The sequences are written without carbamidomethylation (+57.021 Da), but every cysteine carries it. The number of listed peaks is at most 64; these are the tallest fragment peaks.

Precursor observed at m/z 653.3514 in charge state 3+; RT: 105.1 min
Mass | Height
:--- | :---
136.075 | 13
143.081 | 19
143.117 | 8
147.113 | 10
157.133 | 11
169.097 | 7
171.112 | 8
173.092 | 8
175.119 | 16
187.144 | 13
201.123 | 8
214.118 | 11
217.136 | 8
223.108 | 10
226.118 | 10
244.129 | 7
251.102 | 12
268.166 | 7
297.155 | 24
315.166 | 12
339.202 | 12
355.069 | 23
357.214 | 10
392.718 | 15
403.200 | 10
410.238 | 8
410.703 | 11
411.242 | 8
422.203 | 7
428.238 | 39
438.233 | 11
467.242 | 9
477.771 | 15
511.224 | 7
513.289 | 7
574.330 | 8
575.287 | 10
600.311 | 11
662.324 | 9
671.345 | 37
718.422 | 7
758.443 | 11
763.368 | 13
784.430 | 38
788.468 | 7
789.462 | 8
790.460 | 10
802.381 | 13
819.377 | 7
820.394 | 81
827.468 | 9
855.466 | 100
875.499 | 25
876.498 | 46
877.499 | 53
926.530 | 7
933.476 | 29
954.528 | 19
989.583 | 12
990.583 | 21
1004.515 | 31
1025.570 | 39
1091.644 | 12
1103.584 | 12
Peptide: RTQVDALAVAIGTSHGAYK [firm]
Modified residues: none | Molecular formula: C85H140N26O27 | Calculated monoisotopic mass: 1957.0381 Da | Precursor mass error: -2.9 ppm | Intensity explained: 54% | Backbone bonds with an ion: 12 of 18 | Precursor neutral mass: 1957.032 Da | Specificity: one end was not made by the enzyme | Order taken from the database: R1-D5, G16-Y18
Peak labels: immonium Y 136.08, internal AV-CO 143.12, y1 147.11, internal AV 171.11, b7^2+ 392.72, y8^2+ 410.70, b8^2+ 428.24, y4 438.23, y9^2+ 467.24, b9^2+ 477.77, b10^2+ 513.29, y5 575.29, b5 600.31, y6 662.32, b6 671.35, y7 763.37, b7 784.43, y8-H2O 802.38, y8 820.39, a8 827.47, b8 855.47, y9 933.48, b9 954.53, y10 1004.52, b10 1025.57, y11 1103.58

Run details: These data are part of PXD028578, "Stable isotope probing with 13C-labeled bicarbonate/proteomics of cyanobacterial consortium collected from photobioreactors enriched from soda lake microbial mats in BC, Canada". The material is from Phormidium sp. OSCR. The proteins were cleaved with trypsin. The fragmentation method was HCD, and the measurements were made on Q Exactive.